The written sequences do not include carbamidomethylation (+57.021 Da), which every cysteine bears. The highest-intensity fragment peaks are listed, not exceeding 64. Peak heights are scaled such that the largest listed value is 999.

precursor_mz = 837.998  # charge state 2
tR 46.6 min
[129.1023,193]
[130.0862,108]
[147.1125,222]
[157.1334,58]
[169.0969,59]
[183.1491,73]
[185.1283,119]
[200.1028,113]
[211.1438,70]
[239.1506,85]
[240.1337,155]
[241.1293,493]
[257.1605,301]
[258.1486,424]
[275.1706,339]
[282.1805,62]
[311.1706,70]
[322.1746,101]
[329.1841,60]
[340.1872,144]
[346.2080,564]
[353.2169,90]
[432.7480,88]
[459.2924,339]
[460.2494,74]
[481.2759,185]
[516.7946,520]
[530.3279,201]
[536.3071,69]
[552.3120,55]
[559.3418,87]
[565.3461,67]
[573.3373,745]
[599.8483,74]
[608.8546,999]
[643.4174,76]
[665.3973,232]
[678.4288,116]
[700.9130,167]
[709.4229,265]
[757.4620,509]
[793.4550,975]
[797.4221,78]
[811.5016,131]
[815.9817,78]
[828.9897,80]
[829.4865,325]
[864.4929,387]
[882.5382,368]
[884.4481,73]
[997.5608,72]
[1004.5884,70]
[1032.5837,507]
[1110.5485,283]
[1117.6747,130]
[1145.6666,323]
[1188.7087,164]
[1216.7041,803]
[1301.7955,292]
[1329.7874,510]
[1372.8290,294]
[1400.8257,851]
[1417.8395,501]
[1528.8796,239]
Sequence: TRPPIIDAPALALAQK
ID confidence: very high
Calculated monoisotopic mass: 1673.9828 Da
Matched intensity: 87%
Bond coverage: 12 of 15
Measured neutral mass: 1673.981 Da
Order not fixed by the main ion series: T1-R2, P3-I5
Ions assigned:
ion	m/z
y1-H2O	129.1023
y1-NH3	130.0862
y1	147.1125
int. AL-CO	157.1334
int. AP	169.0969
int. PI-CO	183.1491
int. AL	185.1283
int. AQ	200.1028
int. PI	211.1438
int. APA	240.1337
b2-NH3	241.1293
y2-H2O	257.1605
y2	275.1706
int. PAL	282.1805
y3-NH3	329.1841
y3	346.2080
int. APAL	353.2169
b8++	432.7480
y4	459.2924
b9++	481.2759
b10++	516.7946
y5	530.3279
int. PPIID	536.3071
b5	565.3461
b11++	573.3373
b12-H2O++	599.8483
b12++	608.8546
y6	643.4174
b13++	665.3973
b6	678.4288
b14++	700.9130
y14++	709.4229
b7	793.4550
y8	811.5016
prec-H2O++	828.9897
prec-NH3++	829.4865
b8	864.4929
y9	882.5382
y10	997.5608
a10	1004.5884
b10	1032.5837
a11	1117.6747
b11	1145.6666
a12	1188.7087
b12	1216.7041
a13	1301.7955
b13	1329.7874
a14	1372.8290
b14	1400.8257
y14	1417.8395
b15	1528.8796

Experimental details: Sample origin: Homo sapiens. Peptide fragmentation: HCD.